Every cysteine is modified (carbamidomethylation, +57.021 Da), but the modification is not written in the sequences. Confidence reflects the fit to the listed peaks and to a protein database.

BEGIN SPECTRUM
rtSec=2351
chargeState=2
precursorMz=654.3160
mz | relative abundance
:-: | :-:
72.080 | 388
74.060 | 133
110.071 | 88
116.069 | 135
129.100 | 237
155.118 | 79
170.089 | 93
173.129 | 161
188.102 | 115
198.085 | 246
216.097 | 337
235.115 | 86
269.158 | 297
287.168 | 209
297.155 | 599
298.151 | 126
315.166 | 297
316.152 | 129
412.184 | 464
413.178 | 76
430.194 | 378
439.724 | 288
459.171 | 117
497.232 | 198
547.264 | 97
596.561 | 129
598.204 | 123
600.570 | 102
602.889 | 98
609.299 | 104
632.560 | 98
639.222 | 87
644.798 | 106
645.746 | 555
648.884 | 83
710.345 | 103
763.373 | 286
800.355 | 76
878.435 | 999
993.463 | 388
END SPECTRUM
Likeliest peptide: GGTVDPATLNEHP
Confidence: high
Other contenders: none close
Molecular formula: C55H86N16O21; Calculated monoisotopic mass: 1306.6153 Da; Bonds covered: 6 of 12; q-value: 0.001; Protein: Cytochrome C oxidase subunit II (cbaB, I3R352); Protein's organism: Haloferax mediterranei; Precursor neutral mass: 1306.617 Da; Termini: one end was not made by the enzyme; Stretches of unproven order: G1-T3, P6-A7, L9-H12
What each peak is: y8 878.435, b4-H2O 297.155, b5-H2O 412.184, V immonium 72.080, y9 993.463, b5 430.194, b3 216.097, b4 315.166, y8^2 439.724, y7-H2O 763.373, b3-H2O 198.085, y9^2 497.232, y1 116.069, T immonium 74.060, int TVD 316.152, a3 188.102, y5 609.299, y6 710.345, H immonium 110.071

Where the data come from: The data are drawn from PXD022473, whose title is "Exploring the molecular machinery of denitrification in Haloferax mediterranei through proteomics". Taxon: Haloferax mediterranei ATCC 33500. The sample: strain: R-4 (ATCC 33500); material: membrane fraction (detergent micelles); genotype: wild type; treatment: anaerobic with 50 mM nitrate (denitrifying); time: 6 days anaerobic incubation; medium: 20% salt water with 0.5% yeast extract; extract: Triton X-100 solubilised membrane proteins; method: reversed-phase peptide LC, positive ESI QTOF, Auto MS/MS. Digestion protease: trypsin. These are CID spectra.